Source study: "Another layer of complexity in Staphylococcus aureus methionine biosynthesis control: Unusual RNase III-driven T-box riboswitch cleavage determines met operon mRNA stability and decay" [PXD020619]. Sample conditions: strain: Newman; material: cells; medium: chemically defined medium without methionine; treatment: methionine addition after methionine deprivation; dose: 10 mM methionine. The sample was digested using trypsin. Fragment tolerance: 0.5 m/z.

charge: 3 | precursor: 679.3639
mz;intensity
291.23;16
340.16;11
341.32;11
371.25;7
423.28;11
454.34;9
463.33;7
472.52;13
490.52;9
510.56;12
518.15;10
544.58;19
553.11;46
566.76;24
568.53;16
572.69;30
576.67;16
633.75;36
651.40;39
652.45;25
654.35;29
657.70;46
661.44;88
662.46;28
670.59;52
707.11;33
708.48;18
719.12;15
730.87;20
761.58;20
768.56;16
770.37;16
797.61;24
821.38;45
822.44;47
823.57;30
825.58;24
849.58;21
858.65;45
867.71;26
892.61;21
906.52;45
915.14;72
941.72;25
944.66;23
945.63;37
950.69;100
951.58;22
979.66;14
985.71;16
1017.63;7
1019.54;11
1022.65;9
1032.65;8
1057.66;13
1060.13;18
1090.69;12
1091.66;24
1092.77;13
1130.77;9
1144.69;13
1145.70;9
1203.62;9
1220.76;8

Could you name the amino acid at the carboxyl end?
K, that is, lysine.

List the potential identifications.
{"K(+8)AIGQDATVSLFDEFDK(+8)K(+8)": "confident"}

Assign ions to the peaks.
y2+ 291.23 | b10++ 490.52 | y4+ 553.11 | y9++ or y15+++ 572.69 | y12++ 708.48 | y6+ 797.61 | y15++ 858.65 | b9+ 892.61 | y16++ 915.14 | b17++ or y17-H2O++ 941.72 | y7+ 944.66 | y17++ 950.69 | b10+ 979.66 | y8+ 1057.66 | y9+ 1144.69 | y9+ M+1 1145.70

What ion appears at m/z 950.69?
Peak at m/z 950.69, assigned y17++: the last 17 residues (AIGQDATVSLFDEFDKK), charge 2+.

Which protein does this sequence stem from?
Iron compound ABC transporter, iron compound-binding protein (NWMN_2185, A0A0H3KA04), residues 172 to 189.

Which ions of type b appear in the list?
b9 and b10.

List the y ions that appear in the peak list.
y2, y4, y6, y7, y8, y9, y12, y15, y16 and y17.